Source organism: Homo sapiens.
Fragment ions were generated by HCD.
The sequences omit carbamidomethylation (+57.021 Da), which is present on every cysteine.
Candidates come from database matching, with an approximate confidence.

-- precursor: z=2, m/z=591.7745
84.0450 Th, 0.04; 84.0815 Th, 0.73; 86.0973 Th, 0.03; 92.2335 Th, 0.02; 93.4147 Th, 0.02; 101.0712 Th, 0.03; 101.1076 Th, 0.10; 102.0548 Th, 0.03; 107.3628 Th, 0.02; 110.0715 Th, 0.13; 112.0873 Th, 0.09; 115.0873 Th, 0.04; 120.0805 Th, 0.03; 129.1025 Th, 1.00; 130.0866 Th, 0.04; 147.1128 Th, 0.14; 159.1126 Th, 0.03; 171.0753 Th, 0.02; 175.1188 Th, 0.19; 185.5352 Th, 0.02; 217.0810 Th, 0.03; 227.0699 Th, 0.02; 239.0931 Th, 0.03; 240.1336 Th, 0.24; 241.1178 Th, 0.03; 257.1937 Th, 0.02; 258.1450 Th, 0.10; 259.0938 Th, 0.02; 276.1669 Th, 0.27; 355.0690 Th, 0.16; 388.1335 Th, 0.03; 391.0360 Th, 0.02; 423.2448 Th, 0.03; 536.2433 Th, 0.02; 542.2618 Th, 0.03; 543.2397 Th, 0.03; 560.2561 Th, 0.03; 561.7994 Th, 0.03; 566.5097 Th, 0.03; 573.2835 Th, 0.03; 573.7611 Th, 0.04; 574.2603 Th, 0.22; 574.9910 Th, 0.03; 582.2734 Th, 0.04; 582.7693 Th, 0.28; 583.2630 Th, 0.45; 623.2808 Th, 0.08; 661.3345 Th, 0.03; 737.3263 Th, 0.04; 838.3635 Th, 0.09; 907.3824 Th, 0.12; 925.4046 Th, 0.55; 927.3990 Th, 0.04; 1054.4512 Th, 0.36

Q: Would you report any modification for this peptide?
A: Modifications to report: none.

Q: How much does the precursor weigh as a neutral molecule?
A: Computed: 1181.534 Da. Method: (m/z − 1.00728) × 2.

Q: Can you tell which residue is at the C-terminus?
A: Arginine, i.e. R.

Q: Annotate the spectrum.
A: y1 +R at 175.12 | y2 +T at 276.17 | y5 +SME at 623.28 | y6 +N at 737.33 | y8 +ST at 925.40 | y9 +E at 1054.45 | b2 +KE at 258.15 | b8 at 907.38 | b2-H2O at 240.13 | b2-NH3 at 241.12 | b5-H2O at 542.26 | b5-NH3 at 543.24 | a1 at 101.11 | precursor-H2O²⁺ at 582.77 | precursor-NH3²⁺ at 583.26 | int ES at 217.08 | imm. E-H2O at 84.05 | imm. K-NH3 at 84.08 | imm. E at 102.05 | imm. R-NH3 at 112.09

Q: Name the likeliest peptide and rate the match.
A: KESTNSMETR (0.99)

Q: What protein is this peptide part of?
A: Prefoldin subunit 3 (VBP1, P61758), residues 95 to 104.

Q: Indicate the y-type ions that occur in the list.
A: y1, y2, y5, y6, y8 and y9.

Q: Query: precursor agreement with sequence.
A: A theoretical m/z of 591.7746 puts the error at -0.2 ppm.